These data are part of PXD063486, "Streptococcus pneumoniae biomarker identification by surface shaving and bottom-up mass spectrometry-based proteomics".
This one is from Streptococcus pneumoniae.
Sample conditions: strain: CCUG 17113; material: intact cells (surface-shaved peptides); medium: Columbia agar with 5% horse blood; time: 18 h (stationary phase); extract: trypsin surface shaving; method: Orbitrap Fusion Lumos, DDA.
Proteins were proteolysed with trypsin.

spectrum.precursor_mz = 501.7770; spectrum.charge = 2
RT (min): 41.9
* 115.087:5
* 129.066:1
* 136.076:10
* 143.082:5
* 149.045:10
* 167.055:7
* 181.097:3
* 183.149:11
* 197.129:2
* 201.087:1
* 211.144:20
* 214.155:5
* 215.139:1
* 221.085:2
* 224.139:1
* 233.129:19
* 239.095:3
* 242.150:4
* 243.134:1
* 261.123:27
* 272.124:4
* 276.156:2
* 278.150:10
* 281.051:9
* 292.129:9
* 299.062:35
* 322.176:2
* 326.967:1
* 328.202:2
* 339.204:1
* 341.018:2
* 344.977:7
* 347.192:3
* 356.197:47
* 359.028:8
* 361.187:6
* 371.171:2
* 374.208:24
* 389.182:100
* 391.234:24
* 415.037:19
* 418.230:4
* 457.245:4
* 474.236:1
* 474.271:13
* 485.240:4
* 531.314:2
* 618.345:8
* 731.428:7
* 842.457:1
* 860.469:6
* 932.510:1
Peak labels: y2 at 276.16 | y3 at 347.19 | y4 at 418.23 | y5 at 531.31 | y6 at 618.35 | y7 at 731.43 | y8 at 860.47 | b2 at 143.08 | b3 at 272.12 | y8-H2O at 842.46 | a2 at 115.09
Candidate sequences:
1. AAELSLAAEK: 0.90
Modified residues: none
Elemental formula: C43H75N11O16
Precursor error: +0.1 ppm
Protein's organism: Streptococcus pneumoniae
Measured neutral mass: 1001.539 Da
Order not shown by the fragments: E9-K10